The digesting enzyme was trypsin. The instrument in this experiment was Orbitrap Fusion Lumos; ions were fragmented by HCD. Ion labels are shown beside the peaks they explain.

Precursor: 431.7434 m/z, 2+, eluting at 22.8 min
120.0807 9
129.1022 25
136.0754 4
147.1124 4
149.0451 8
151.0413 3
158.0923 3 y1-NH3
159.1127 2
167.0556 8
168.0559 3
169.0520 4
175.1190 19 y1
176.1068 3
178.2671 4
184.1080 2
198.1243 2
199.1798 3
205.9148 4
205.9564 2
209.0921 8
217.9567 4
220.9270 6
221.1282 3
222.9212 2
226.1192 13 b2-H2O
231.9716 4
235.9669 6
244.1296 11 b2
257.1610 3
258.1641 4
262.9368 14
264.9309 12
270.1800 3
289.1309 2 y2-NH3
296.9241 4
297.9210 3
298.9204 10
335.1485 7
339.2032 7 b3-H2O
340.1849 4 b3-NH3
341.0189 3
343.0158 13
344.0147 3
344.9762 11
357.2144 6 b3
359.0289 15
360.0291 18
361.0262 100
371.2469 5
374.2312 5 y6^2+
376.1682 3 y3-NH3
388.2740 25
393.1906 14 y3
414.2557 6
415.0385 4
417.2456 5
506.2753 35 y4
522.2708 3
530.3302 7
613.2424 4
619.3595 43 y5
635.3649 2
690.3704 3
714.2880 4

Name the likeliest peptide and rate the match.
DKLLSMR
Estimated probability: 0.98

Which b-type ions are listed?
b2 and b3.

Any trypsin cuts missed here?
1 missed: after K2.

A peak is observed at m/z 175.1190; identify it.
Peak at m/z 175.1190, assigned y1: the last residue (R), charge 1+.

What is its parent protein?
Cilia- and flagella-associated protein 36 (Cfap36, Q8C6E0), residues 282 to 288.